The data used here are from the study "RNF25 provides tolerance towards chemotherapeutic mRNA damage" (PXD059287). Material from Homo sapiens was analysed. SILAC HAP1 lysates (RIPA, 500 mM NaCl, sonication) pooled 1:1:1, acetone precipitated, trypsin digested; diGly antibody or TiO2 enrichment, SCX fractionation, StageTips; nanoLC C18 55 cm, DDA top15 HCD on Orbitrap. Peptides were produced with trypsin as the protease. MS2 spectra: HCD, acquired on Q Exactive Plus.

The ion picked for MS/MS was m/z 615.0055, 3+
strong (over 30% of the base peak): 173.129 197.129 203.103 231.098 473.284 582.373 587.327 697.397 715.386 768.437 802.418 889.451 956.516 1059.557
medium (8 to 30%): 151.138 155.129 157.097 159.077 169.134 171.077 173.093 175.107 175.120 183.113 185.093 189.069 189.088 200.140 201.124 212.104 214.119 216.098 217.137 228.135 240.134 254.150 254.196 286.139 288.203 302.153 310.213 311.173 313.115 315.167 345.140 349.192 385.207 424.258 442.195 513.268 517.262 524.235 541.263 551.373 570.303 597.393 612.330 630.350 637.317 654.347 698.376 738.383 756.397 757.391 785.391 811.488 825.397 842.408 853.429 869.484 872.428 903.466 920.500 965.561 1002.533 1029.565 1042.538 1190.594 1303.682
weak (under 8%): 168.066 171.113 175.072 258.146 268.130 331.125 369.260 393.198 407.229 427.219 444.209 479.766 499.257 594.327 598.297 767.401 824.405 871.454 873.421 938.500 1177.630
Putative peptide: TTTVNIGSISTADGSALVK(+8)
Certainty: very strong, 99%
Other candidates: none
PTMs: a heavy SILAC label on K19 | Error: +6.6 ppm | Cleavages seen: 10 of 18 | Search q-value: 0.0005 | Protein match: Exosome complex component RRP43 (EXOSC8, Q96B26) | Location: 34-52 | Protein's organism: Homo sapiens | Observed mass: 1841.995 Da | Residues the ladder does not order: T3-N5, G7-I9, G14-L17
Explained peaks: y1 = 155.13 | a2 = 175.11 | b2-H2O = 185.09 | b2 = 203.10 | internal-GSA = 216.10 | internal-IGS-H2O = 240.13 | y2 = 254.20 | internal-IGS = 258.15 | b3-H2O = 286.14 | internal-TVN = 315.17 | internal-ADGS = 331.13 | internal-TADG = 345.14 | b4-H2O = 385.21 | b5-H2O = 499.26 | b5 = 517.26 | y12-NH3²⁺ = 570.30 | y6 = 582.37 | b6 = 630.35 | y7 = 697.40 | b8-H2O = 756.40 | y8 = 768.44 | y9 = 869.48 | y10-H2O = 938.50 | y10 = 956.52